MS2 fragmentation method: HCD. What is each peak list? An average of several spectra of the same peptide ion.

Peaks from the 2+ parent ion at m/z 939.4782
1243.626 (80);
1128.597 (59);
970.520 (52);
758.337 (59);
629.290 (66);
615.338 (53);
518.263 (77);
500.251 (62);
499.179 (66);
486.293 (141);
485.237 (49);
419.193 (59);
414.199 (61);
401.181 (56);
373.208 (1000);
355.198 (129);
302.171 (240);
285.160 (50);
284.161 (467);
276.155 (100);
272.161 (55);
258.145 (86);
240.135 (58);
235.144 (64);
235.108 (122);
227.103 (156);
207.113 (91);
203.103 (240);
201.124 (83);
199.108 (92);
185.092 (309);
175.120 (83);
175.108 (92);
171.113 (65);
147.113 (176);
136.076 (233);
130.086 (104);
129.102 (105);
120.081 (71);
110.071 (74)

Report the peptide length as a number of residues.
Its length is 18 residues.

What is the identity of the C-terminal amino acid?
Lysine, symbol K.

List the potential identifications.
TTVAYVDGTAGNIEIPEK
Confidence: 0.99

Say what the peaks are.
373.208 is b(4) | 284.161 is b(3)-H2O | 185.092 is b(2)-H2O | 203.103 is b(2) | 302.171 is b(3) | 136.076 is immonium Y | 147.113 is y(1) | 227.103 is int. PE | 486.293 is y(4) | 355.198 is b(4)-H2O | 235.108 is int. AY | 129.102 is y(1)-H2O | 130.086 is y(1)-NH3 | 276.155 is y(2) | 175.108 is a(2) | 199.108 is int. PE-CO | 207.113 is int. AY-CO | 258.145 is y(2)-H2O | 201.124 is int. TV | 1243.626 is y(12) | 518.263 is b(5)-H2O | 171.113 is int. VA | 414.199 is int. GNIE | 1128.597 is y(11) | 272.161 is int. TVA | 615.338 is y(5) | 970.520 is y(9) | 285.160 is int. GNI

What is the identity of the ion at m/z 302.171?
At m/z 302.171: b(3), corresponding to the first 3 residues (TTV), charge 1+.

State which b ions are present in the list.
b2, b3 and b4.